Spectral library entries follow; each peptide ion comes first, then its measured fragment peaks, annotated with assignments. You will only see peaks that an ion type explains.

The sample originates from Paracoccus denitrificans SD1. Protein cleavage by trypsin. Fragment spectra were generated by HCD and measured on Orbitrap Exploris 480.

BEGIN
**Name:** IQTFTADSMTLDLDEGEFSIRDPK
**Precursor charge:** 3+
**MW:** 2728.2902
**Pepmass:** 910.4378
212.102=4 <internal QT-18>,
214.154=3 <a2>,
221.128=7 <internal TF-28>,
225.123=14 <b2-17>,
226.155=11 <y2-18>,
230.113=4 <internal QT>,
242.150=40 <b2>,
244.165=100 <y2>,
249.123=6 <internal TF>,
288.117=3 <internal TAD>,
325.187=7 <b3-18>,
332.160=3 <internal TFT-18>,
343.197=13 <b3>,
350.171=3 <internal TFT>,
461.203=3 <internal MTLD>,
472.254=4 <b4-18>,
515.294=3 <y4>,
703.353=3 <y12^2+>,
715.409=3 <y6>,
862.474=6 <y7>,
976.965=9 <y17^2+>,
1034.486=8 <y18^2+>,
1048.547=7 <y9>,
1061.485=6 <y19-17^2+>,
1070.002=7 <y19^2+>,
1120.524=11 <y20^2+>,
1177.582=10 <y10>,
1194.062=6 <y21^2+>,
1235.566=3 <y22-18^2+>,
1244.589=15 <y22^2+>,
1292.611=9 <y11>,
1405.702=7 <y12>,
1520.724=11 <y13>,
1633.812=5 <y14>,
1734.862=7 <y15>,
1996.904=9 <b18-18>,
1997.874=7 <b18-17>
END
Reliability: 0.99

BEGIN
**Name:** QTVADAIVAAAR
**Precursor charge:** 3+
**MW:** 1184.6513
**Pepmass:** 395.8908
84.045=3 <Q-17 immonium>,
86.097=100 <L/I immonium>,
101.071=3 <a1>,
143.082=2 <internal AA>,
143.118=6 <internal VA-28>,
158.092=3 <y1-17>,
171.112=3 <internal VA>,
173.128=4 <internal TV-28>,
175.119=16 <y1>,
201.123=3 <internal TV>,
212.103=3 <b2-18>,
229.129=5 <y2-17>,
230.113=3 <b2>,
242.150=1 <internal VAA>,
244.152=3 <y5^2+>,
246.156=3 <y2>,
286.139=3 <internal VAD>,
300.166=2 <y3-17>,
312.155=3 <b3-17>,
317.193=16 <y3>,
388.230=43 <y4>,
400.222=1 <b4>,
487.298=37 <y5>,
497.238=6 <b5-18>,
498.224=3 <b5-17>,
515.247=3 <b5>,
568.270=10 <b6-18>,
569.262=3 <b6-17>,
586.284=6 <b6>,
681.357=4 <b7-18>,
699.362=1 <b7>
END
Reliability: 0.99